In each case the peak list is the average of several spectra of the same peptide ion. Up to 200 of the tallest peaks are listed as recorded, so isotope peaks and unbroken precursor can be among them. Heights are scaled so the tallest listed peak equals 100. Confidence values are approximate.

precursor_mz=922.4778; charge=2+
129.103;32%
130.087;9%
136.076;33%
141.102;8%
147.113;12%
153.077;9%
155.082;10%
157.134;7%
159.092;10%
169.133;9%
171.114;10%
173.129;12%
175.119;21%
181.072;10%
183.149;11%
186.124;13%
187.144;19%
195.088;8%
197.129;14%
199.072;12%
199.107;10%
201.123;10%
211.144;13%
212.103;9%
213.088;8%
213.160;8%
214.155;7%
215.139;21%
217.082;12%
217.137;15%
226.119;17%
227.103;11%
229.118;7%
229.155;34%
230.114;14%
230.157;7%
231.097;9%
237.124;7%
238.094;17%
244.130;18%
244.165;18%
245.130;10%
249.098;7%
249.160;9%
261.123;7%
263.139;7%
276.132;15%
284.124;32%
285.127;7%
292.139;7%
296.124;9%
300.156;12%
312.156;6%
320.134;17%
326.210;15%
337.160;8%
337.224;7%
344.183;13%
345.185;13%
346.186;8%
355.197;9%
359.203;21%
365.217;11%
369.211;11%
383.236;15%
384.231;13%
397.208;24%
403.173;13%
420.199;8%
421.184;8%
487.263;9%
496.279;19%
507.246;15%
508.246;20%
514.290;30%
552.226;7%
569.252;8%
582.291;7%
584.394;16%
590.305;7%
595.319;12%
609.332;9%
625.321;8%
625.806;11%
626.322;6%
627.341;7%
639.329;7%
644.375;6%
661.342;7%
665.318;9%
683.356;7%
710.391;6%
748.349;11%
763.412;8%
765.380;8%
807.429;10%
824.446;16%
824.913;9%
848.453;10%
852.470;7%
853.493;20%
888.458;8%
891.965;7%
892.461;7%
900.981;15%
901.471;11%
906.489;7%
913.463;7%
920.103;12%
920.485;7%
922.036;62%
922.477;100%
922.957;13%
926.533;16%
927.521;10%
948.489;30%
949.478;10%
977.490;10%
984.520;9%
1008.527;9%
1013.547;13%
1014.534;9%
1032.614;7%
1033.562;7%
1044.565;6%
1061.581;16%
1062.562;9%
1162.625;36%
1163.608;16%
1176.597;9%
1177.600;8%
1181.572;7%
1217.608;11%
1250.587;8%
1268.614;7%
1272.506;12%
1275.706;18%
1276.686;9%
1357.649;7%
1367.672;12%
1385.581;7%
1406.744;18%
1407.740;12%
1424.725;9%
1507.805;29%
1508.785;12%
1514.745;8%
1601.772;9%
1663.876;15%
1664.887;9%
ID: [Carbamyl]-HGVTMLTLGQYLQPSR (confidence 99%)
Elemental formula: C80H130N24O24S; Protein: Lipoyl synthase (lipA, P60716); Organism: Escherichia coli; Order not shown by the fragments: G9-Q10, Y11-L12, P14-S15
Fragment ions: 175.119 y1, 359.203 y3, 487.263 y4, 763.412 y6, 948.489 y8, 1061.581 y9, 1162.625 y10, 1275.706 y11, 1406.744 y12, 1507.805 y13, 1663.876 y15, 181.072 b1, 238.094 b2, 337.160 b3, 569.252 b5, 420.199 b4-H2O, 765.380 b7-H2O, 153.077 a1, 913.463 parent-H2O 2+, 922.477 parent 2+, 136.076 immonium Y, 949.478 y8 isotope, 1407.740 y12 isotope, 1508.785 y13 isotope, 1664.887 y15 isotope

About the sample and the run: The material is from Escherichia coli. Dissociation method: HCD.